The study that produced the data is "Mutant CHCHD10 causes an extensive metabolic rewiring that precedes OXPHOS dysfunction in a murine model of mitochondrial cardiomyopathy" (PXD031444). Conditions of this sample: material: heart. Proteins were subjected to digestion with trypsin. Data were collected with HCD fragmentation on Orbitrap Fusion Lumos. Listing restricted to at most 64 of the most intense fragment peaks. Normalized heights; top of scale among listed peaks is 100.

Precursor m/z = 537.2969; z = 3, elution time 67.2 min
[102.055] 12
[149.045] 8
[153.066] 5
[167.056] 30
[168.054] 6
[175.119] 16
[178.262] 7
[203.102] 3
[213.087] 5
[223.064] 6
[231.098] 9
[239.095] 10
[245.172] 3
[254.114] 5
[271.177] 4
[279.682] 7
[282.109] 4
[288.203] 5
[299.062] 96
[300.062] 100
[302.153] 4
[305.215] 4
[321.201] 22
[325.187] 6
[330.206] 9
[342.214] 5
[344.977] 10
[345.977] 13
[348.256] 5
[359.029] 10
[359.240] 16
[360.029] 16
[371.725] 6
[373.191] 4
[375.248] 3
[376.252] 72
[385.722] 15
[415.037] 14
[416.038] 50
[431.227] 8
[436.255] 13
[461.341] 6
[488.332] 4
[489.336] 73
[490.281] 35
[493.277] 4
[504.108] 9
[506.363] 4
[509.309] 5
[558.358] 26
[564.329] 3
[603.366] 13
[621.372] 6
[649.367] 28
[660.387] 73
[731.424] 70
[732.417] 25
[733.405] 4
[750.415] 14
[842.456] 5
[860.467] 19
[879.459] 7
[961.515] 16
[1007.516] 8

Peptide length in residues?
Length: 12 residues.

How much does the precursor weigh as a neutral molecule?
From (m/z − 1.00728) × 3 we get 1608.869 Da.

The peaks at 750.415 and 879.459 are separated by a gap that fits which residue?
Here the gap is 129.044, a match for glutamate (E) with its residue mass of 129.043.

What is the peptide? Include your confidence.
- [+304.2071]-AIC[+57.0215]TEAGLMALR - almost certain

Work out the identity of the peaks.
489.336 = b2, 660.387 = y6, 376.252 = b1, 731.424 = y7, 490.281 = y4, 649.367 = b3, 860.467 = y8, 359.240 = y3, 175.119 = y1, 961.515 = y9, 750.415 = b4, 603.366 = y5, 102.055 = immonium E, 231.098 = int(TE), 1007.516 = b7, 879.459 = b5, 461.341 = a2, 621.372 = a3, 213.087 = int(TE-H2O), 842.456 = y8-H2O, 288.203 = y2, 342.214 = y3-NH3, 348.256 = a1, 271.177 = y2-NH3, 373.191 = int(AGLM), 302.153 = int(GLM), 305.215 = whole tag, 203.102 = int(TE-CO)

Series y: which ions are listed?
y1, y2, y3, y4, y5, y6, y7, y8 and y9.

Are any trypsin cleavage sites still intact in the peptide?
None.

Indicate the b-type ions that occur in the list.
b1, b2, b3, b4, b5 and b7.